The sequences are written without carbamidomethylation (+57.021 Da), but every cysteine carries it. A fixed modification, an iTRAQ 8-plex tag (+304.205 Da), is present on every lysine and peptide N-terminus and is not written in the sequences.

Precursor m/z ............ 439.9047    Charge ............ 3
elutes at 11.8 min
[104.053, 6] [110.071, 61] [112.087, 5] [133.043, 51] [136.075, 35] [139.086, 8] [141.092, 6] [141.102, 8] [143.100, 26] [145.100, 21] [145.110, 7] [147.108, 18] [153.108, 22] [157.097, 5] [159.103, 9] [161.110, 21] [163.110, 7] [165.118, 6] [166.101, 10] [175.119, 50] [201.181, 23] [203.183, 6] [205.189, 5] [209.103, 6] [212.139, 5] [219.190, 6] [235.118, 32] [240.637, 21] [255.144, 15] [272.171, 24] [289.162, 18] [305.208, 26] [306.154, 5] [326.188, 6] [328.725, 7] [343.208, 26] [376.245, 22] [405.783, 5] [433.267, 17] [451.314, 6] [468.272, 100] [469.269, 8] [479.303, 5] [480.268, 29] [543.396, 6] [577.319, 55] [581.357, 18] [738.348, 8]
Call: YICPHAPR (0.99)
Modifications: only the fixed ones
Molecular formula: C52[13C]7H92N17[15N]O14S
Calculated mass: 1316.6966 Da
Share of listed intensity explained: 62%
Backbone bonds with an ion: 7 of 7
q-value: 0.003
Neutral mass: 1316.692 Da
Stretches of unproven order: none
Ions assigned: 175.119: y1; 272.171: y2; 343.208: y3; 480.268: y4; 240.637: y4^2+; 577.319: y5; 289.162: y5^2+; 468.272: b1; 581.357: b2; 255.144: y2-17; 209.103: internal HA; 235.118: internal PH; 306.154: internal PHA; 110.071: Imm-H; 112.087: Imm-R-17; 133.043: Imm-C(cam); 136.075: Imm-Y

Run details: The sample was digested using trypsin. Spectrometer: Q Exactive.